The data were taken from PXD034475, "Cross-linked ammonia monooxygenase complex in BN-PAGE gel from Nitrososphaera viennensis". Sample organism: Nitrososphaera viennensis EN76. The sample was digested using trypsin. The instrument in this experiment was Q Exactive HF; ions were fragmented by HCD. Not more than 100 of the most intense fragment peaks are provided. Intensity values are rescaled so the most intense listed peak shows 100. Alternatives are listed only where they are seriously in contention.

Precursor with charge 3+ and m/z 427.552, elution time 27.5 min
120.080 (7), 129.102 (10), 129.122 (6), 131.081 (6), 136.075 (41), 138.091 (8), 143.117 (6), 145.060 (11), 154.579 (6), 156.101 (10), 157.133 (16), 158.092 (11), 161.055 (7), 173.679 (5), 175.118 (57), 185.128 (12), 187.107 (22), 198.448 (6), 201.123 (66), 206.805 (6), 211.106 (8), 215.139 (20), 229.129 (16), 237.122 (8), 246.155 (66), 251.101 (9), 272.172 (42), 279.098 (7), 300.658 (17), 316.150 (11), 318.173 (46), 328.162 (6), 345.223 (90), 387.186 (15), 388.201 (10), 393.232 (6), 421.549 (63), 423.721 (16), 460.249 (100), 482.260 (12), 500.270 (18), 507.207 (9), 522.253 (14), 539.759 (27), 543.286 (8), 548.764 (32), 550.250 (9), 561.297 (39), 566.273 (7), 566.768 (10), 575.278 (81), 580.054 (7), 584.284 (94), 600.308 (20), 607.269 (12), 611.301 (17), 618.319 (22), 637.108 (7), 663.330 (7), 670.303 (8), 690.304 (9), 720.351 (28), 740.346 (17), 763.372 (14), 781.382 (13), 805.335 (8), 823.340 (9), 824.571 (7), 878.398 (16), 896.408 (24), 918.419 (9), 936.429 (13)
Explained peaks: 136.075 is immonium Y, 157.133 is a_2, 158.092 is y_1-NH3, 175.118 is y_1, 185.128 is b_2, 229.129 is y_2-NH3, 246.155 is y_2, 251.101 is int(DY-CO), 279.098 is int(DY), 300.658 is y_6-H2O 2+, 316.150 is int(K[Lactyl]D), 345.223 is y_3, 387.186 is int(AK[Lactyl]D), 421.549 is prec-H2O 3+, 460.249 is y_4, 482.260 is b_4-H2O, 500.270 is b_4, 539.759 is y_9-H2O 2+, 543.286 is y_5-H2O, 548.764 is y_9 2+, 550.250 is int(AK[Lactyl]DY), 561.297 is y_5, 575.278 is y_10-H2O 2+, 584.284 is y_10 2+, 600.308 is y_6-H2O, 618.319 is y_6, 663.330 is b_5, 720.351 is b_6, 763.372 is y_7-H2O, 781.382 is y_7, 878.398 is y_8-H2O, 896.408 is y_8, 918.419 is b_8-H2O, 936.429 is b_8
Best hit: IAK[Lactyl]DYGTDVAR (75%)